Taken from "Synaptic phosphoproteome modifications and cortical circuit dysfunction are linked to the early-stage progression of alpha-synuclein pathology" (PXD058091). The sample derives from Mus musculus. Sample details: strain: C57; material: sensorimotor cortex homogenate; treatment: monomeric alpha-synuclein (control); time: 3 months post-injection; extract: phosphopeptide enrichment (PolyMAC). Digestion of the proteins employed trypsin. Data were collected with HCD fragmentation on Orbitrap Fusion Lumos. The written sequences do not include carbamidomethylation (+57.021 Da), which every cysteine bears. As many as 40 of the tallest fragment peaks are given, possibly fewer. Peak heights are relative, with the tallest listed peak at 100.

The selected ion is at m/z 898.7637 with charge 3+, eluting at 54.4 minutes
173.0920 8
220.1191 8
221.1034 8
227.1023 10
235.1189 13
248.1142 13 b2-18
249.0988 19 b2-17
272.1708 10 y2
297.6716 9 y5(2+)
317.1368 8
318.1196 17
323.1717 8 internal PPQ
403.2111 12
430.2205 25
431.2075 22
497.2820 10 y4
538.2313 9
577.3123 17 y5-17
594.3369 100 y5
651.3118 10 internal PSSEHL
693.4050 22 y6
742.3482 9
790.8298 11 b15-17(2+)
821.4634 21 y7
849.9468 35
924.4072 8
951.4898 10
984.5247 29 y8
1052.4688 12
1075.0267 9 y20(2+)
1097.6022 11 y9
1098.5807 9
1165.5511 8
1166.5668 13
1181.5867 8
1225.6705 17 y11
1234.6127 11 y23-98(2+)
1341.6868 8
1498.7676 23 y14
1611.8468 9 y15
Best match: QHS[Phospho]LPSSEHLGTDGALYQVPPQPR
Estimated confidence: likely
Alternative assignments: QHSLPS[Phospho]SEHLGTDGALYQVPPQPR (long shot); QHSLPSS[Phospho]EHLGTDGALYQVPPQPR (long shot)
Same sequence; the site is what is uncertain.
Source protein: NCK-interacting protein with SH3 domain (Nckipsd, Q9ESJ4)
Taxon: Mus musculus